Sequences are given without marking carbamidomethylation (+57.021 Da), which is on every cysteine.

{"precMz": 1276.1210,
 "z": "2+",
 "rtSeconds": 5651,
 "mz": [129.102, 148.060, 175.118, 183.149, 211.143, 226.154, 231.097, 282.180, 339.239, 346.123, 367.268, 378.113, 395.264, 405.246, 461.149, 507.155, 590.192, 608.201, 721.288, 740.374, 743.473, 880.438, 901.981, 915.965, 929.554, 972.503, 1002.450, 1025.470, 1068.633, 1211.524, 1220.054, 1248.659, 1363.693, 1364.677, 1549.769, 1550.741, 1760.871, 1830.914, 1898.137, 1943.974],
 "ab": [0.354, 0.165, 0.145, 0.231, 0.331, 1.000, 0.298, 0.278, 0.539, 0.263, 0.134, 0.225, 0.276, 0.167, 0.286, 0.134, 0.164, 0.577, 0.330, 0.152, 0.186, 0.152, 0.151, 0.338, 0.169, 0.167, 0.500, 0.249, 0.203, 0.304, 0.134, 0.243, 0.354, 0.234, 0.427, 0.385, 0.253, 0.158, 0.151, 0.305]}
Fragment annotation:
  226.154 internal PK
  608.201 y5
  339.239 b3
  1002.450 y9
  1549.769 b14
  1363.693 b12
  915.965 b17^2
  211.143 b2
  721.288 y6
  1943.974 b18
  231.097 internal TE
  461.149 internal TEDD
  282.180 internal PLA
  395.264 internal PLAI
  346.123 internal TED
  1248.659 b11
  183.149 a2
  378.113 y3
  743.473 b7
  929.554 b8
  405.246 internal PPPI
  972.503 b18^2
  148.060 y1
  590.192 y5-H2O
  1830.914 b17
  880.438 b16^2
  507.155 y4
Top candidate: LPKPPPIWGFDN(deam)GEPLAITEDDE
Confidence: firm
Other possibilities: -
Modified residues: deamidation on N12
Theoretical neutral mass: 2550.2166 Da
Explained intensity: 74%
Cleavages seen: 13 of 22
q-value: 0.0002
Protein: 50S ribosomal protein 6, chloroplastic (Mp_4g21280, A0AAF6BC92)
Protein positions: 73-95
Organism: Marchantia polymorpha
Order taken from the database: L1-P2, P4-I7, G9-D11, G13-E14, P15-L16

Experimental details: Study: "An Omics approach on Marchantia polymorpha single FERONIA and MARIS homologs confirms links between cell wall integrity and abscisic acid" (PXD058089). The biological source of the sample is Marchantia polymorpha. Cleaved with trypsin. Fragmentation was carried out by HCD, with Q Exactive Plus as the instrument.